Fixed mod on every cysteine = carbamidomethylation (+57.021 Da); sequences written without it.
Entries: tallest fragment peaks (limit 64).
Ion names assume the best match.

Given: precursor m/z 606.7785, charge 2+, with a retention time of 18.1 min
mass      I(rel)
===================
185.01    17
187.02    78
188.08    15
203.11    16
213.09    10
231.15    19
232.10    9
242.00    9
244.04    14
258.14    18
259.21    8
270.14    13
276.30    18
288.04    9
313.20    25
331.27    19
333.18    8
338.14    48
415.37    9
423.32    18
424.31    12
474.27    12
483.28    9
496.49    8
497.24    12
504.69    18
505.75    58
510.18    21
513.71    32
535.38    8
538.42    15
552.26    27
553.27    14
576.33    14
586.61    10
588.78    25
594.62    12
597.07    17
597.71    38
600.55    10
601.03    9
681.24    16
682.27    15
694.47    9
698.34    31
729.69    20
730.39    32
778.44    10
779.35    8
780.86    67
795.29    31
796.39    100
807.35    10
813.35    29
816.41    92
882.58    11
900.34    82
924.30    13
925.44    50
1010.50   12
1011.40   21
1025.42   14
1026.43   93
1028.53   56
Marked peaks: 338.14 y2 +YR; 510.18 y4 +GD; 698.34 y6 +TS; 813.35 y7 +D; 900.34 y8 +S; 1028.53 y9 +Q; 185.01 b2 +AI; 313.20 b3 +Q; 1011.40 y9-NH3; 497.24 b5-H2O; 1010.50 a10 or y9-H2O; 597.71 precursor-H2O++
Peptide matches: {"AIQSDTSGDYR": "near certain"}
Modifications: none
Molecular formula: C49H77N15O21
Monoisotopic mass: 1211.5418 Da
Bond coverage: 6 of 10
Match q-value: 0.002
Measured neutral mass: 1211.542 Da
Cleavage: one end was not made by the enzyme
Order not shown by the fragments: A1-I2, T6-S7, G8-D9, Y10-R11

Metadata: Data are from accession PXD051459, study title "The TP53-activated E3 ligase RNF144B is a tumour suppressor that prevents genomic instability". The sample was taken from Mus musculus. Experimental condition: material: oncogene-expressing (E1A, HRas G12V) mouse embryonic fibroblasts; genotype: control shRNA (Renilla); medium: DMEM with 10% FBS. Proteolytic enzyme: trypsin. Which instrument and fragmentation? Orbitrap Eclipse and HCD. Expect fragment mass errors of up to 0.5 m/z.